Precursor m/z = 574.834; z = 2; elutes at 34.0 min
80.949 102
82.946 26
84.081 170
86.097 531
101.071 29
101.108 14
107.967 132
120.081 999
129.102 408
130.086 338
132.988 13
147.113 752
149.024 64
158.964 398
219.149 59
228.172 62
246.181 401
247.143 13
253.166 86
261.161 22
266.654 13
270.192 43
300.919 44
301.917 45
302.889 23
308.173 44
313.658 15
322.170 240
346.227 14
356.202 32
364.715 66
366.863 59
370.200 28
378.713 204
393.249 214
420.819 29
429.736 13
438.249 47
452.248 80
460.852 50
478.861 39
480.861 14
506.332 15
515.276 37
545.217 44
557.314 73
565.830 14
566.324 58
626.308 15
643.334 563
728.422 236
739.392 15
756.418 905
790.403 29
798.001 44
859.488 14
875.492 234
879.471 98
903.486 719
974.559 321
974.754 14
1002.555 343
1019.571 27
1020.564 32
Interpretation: LRGGMQIFVK
Estimated probability: 99%
Formula: C52H89N15O12S; Bond coverage: 6 of 9; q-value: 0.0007
Ions assigned: 120.081 imm(F), 756.418 b7, 147.113 y1, 903.486 b8, 643.334 b6, 86.097 imm(L/I), 129.102 y1-H2O, 246.181 y2, 1002.555 b9, 130.086 y1-NH3, 974.559 a9, 322.170 b6²⁺, 728.422 a7, 875.492 a8, 393.249 y3, 378.713 b7²⁺, 84.081 imm(K-NH3), 879.471 y8, 253.166 b2-NH3, 452.248 b8²⁺, 228.172 y2-H2O, 219.149 int FV-CO, 566.324 precursor-NH3²⁺, 270.192 b2, 515.276 b5, 101.071 imm(Q), 370.200 b7-NH3²⁺, 261.161 int IF, 313.658 b6-NH3²⁺, 626.308 b6-NH3, 506.332 y4, 739.392 b7-NH3, 101.108 imm(K), 565.830 precursor-H2O²⁺, 247.143 int FV

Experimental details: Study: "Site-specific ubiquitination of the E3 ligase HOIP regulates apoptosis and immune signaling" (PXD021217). The material is from Homo sapiens. The sample: strain: HEK293T; material: cells; extract: GST-linear TUBE pulldown, in-gel tryptic digest. The digest was prepared with trypsin. Acquired on Q Exactive with HCD.